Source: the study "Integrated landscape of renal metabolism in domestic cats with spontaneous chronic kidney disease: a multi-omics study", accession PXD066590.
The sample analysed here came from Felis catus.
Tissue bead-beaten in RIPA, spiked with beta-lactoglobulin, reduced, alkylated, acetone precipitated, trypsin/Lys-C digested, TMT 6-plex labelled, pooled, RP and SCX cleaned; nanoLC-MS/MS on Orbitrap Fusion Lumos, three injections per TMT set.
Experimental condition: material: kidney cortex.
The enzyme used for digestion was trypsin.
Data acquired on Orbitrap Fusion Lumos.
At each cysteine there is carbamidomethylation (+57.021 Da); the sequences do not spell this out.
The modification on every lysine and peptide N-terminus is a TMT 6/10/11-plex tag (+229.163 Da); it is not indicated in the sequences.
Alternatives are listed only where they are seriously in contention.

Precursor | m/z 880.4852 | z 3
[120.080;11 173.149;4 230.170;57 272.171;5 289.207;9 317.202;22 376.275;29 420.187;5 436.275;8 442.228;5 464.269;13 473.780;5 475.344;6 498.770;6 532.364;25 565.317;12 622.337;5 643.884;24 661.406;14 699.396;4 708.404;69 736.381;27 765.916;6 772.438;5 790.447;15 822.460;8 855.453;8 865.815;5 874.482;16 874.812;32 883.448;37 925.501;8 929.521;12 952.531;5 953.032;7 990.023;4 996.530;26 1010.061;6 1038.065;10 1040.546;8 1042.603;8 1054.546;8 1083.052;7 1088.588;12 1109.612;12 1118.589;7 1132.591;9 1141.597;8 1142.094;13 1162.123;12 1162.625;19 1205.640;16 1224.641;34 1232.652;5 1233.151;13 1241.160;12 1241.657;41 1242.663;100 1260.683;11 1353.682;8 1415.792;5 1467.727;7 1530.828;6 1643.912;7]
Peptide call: SFTGNFIIDENILREEGVK
Match confidence: 99%
Formula: C113[13C]8H193N27[15N]2O36
Calculated mass: 2638.4372 Da
Mass error: -1.3 ppm
Share of listed intensity explained: 72%
Bonds covered: 17 of 18
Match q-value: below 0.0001
Protein: Hydroxysteroid dehydrogenase-like protein 2 (HSDL2, A0ABI7WWQ2)
Location: 239-257
Order not fixed by the main ion series: none
Peak identities: [(120.080, "imm F"), (230.170, "intact tag"), (289.207, "a1"), (317.202, "b1"), (376.275, "y1"), (420.187, "FTGN internal"), (436.275, "a2"), (464.269, "b2"), (473.780, "y6++"), (475.344, "y2"), (532.364, "y3"), (565.317, "b3"), (622.337, "b4"), (643.884, "y9++"), (661.406, "y4"), (699.396, "y10-H2O++"), (708.404, "y10++"), (736.381, "b5"), (765.916, "y11++"), (772.438, "y5-H2O"), (790.447, "y5"), (822.460, "y12++"), (855.453, "a6"), (874.482, "parent-H2O+++"), (874.812, "parent-NH3+++"), (883.448, "b6"), (925.501, "b14++"), (929.521, "y6-NH3"), (952.531, "y14++"), (953.032, "y14++ M+1"), (990.023, "b15++"), (996.530, "b7"), (1038.065, "y16++"), (1042.603, "y7-NH3"), (1054.546, "b16++"), (1083.052, "b17++"), (1088.588, "y17++"), (1109.612, "b8"), (1132.591, "b18++"), (1162.123, "y18++"), (1162.625, "y18++ M+1"), (1224.641, "b9"), (1353.682, "b10"), (1415.792, "y10"), (1467.727, "b11"), (1530.828, "y11"), (1643.912, "y12")]